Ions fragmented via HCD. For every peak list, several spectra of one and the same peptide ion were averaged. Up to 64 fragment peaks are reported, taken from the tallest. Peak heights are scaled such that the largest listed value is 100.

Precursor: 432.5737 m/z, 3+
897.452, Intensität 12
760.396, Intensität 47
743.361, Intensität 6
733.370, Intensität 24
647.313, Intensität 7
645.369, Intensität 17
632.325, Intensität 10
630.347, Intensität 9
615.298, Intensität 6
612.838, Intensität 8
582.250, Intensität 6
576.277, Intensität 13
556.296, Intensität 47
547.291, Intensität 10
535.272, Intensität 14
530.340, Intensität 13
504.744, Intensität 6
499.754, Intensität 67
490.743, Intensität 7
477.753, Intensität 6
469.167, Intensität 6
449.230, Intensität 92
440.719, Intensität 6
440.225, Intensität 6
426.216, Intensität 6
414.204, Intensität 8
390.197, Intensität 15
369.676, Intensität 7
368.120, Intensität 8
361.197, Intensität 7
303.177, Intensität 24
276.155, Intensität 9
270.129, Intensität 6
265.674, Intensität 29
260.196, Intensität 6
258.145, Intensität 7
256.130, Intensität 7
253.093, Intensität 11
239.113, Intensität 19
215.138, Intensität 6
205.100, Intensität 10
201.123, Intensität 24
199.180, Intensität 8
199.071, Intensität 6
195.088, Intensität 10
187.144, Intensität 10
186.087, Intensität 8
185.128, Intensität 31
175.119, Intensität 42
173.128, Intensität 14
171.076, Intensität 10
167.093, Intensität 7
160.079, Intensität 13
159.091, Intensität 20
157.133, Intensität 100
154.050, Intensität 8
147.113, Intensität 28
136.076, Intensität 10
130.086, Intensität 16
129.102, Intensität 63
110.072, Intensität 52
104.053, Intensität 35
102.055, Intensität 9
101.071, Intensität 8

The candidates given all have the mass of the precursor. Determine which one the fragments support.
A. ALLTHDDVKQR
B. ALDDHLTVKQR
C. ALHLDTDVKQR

Option A: ALLTHDDVKQR.

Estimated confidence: very high
Explained peaks:
101.071	imm(Q)
110.072	imm(H)
157.133	a2
175.119	y1
185.128	b2
187.144	internal LT-CO
215.138	internal LT
239.113	internal TH
253.093	internal HD
265.674	y4^2
303.177	y2
368.120	internal HDD
440.225	y7-H2O^2
440.719	y7-NH3^2
449.230	y7^2
469.167	internal THDD
490.743	y8-H2O^2
499.754	y8^2
530.340	y4
547.291	y9-H2O^2
556.296	y9^2
612.838	y10^2
645.369	y5
743.361	y6-NH3
760.396	y6
897.452	y7